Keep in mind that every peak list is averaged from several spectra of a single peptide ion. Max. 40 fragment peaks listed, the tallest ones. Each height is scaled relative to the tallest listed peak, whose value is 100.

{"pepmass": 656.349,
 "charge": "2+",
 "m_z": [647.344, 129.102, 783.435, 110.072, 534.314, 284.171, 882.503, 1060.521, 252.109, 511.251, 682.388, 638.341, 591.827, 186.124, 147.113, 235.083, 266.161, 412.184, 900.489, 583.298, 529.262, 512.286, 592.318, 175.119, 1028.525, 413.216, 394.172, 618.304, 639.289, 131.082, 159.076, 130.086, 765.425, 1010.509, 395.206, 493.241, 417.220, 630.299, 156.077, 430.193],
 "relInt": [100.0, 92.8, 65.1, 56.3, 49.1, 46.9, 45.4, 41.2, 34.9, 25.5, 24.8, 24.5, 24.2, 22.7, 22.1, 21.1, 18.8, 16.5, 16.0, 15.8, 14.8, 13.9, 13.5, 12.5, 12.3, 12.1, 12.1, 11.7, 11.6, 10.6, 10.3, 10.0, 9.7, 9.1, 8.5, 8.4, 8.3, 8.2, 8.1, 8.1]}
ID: EN[+0.9840]GKVTGIVEHK
Assignment confidence: 99%
Molecular formula: C56H94N16O20
Matched intensity: 76%
Bond coverage: 9 of 11
Protein's organism: Escherichia coli
Order not fixed by the main ion series: G3-K4, G7-I8
Peak assignments: 110.072 is immonium H | 129.102 is y(1)-H2O | 130.086 is y(1)-NH3 | 131.082 is internal-TG-CO | 147.113 is y(1) | 159.076 is internal-TG | 186.124 is internal-GK | 266.161 is y(2)-H2O | 284.171 is y(2) | 395.206 is y(3)-H2O | 412.184 is b(4)-H2O | 413.216 is y(3) | 430.193 is b(4) | 511.251 is b(5)-H2O | 512.286 is y(4) | 529.262 is b(5) | 534.314 is y(10)^2 | 583.298 is b(11)^2 | 591.827 is y(11)^2 | 647.344 is precursor-H2O^2 | 682.388 is y(6) | 765.425 is y(7)-H2O | 783.435 is y(7) | 882.503 is y(8) | 1010.509 is b(10)-H2O | 1028.525 is b(10)

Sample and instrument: Species of origin: Escherichia coli. Fragmentation was carried out by HCD.